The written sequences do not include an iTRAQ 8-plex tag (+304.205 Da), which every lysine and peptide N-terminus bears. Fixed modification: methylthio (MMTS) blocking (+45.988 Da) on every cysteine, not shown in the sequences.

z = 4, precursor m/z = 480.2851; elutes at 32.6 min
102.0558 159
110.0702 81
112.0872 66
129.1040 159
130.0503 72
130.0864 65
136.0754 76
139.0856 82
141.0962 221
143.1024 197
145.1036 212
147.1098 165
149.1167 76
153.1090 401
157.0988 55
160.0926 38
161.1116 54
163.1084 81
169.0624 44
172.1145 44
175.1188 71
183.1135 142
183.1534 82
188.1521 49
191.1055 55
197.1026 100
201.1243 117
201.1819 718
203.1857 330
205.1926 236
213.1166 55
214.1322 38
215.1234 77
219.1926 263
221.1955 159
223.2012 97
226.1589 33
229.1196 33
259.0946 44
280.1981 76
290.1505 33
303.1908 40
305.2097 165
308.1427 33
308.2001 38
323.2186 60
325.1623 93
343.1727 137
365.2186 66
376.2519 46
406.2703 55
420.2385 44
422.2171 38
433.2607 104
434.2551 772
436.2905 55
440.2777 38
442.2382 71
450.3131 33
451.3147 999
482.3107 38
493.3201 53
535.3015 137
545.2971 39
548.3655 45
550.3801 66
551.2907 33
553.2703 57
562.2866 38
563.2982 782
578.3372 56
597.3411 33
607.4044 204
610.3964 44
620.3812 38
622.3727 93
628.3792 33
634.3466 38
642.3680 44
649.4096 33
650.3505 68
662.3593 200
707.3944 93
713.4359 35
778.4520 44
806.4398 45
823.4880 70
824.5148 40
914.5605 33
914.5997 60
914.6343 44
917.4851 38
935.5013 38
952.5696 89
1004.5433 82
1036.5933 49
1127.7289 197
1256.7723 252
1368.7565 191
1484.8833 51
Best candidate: EEVEGRPPIGVK (confidence 99%)
Modified residues: only the fixed ones | Elemental formula: C71[13C]14H144N22[15N]2O25 | Theoretical neutral mass: 1917.1145 Da | Precursor error: -1.7 ppm | Share of listed intensity explained: 41% | Cleavages seen: 9 of 11 | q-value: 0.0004 | Protein: AP-1 complex subunit mu-2 (AP1M2, Q9Y6Q5) | Position in protein: 368-379 | Species: Homo sapiens | Measured neutral mass: 1917.111 Da
Identified fragments:
- 451.3147: y(1)
- 563.2982: b(2)
- 434.2551: b(1)
- 1256.7723: y(9)
- 607.4044: y(3)
- 662.3593: b(3)
- 1127.7289: y(8)
- 1368.7565: b(10)
- 102.0558: E immonium
- 343.1727: EGR internal
- 535.3015: a(2)
- 325.1623: EGR-18 internal
- 1004.5433: b(6)
- 442.2382: VEGR internal
- 112.0872: R-17 immonium
- 550.3801: y(2)
- 365.2186: PPIG internal
- 914.5997: y(6)
- 1484.8833: y(11)
- 545.2971: b(2)-18
- 620.3812: y(9)-17^2
- 551.2907: b(7)^2
- 226.1589: y(1)^2

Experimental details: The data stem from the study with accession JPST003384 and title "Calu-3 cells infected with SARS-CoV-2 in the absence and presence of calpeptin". Taxonomy: Homo sapiens. The sample: strain: Calu-3; material: cells. Protease for the digest: trypsin. Analysis was carried out on TripleTOF 5600.